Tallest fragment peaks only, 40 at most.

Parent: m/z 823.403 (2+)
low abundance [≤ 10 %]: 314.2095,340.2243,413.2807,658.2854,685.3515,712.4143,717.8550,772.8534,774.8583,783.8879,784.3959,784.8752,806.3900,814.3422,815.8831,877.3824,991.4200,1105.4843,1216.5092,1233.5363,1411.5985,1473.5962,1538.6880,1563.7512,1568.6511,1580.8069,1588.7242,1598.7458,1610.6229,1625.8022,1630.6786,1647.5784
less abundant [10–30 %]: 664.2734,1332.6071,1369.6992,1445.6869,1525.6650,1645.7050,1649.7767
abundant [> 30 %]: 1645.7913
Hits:
1. TVLVQNNNVEEAC[+57.0215]R: almost certain, 99%
PTMs: carbamidomethylation on C13
Molecular formula: C66H112N22O25S
Theoretical neutral mass: 1644.7890 Da
Matched intensity: 23%
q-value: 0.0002
Neutral mass: 1644.791 Da
Annotation: b3+ = 314.2095 | b4+ = 413.2807 | y11-NH3++ = 658.2854 | y5+ = 664.2734 | y7+ = 877.3824 | y8+ = 991.4200 | y9+ = 1105.4843 | y10-NH3+ = 1216.5092 | y10+ = 1233.5363 | y11+ = 1332.6071 | y12+ = 1445.6869

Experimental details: Proteins were cut into peptides with trypsin. Instrument = timsTOF Pro.